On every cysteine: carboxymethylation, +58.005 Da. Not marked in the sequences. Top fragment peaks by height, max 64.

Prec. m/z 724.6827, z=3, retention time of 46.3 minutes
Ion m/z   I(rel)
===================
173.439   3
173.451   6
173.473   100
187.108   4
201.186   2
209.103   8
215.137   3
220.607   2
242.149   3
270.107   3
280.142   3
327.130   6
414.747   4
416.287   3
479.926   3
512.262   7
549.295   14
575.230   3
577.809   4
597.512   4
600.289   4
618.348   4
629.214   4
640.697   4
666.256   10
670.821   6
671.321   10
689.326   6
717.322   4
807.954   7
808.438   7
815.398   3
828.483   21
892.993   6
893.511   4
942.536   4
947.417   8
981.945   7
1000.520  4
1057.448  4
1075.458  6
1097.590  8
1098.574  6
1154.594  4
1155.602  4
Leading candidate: SSEAKEGEEAGPGDPLLEAASK 60%
Neutral mass: 2171.026 Da
Peak labels: 327.130 [int(GPGD)] | 414.747 [y8++] | 549.295 [y11++] | 577.809 [y12++] | 618.348 [y6] | 828.483 [y8] | 1000.520 [y10] | 1057.448 [b11-H2O] | 1075.458 [b11] | 1097.590 [y11] | 1154.594 [y12] | 1155.602 [y12 isotope]

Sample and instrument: Sample source (organism): Sus scrofa. Sample conditions: material: vocal fold; treatment: native (not decellularized). The proteins underwent trypsin digestion. Instrument: Orbitrap Fusion.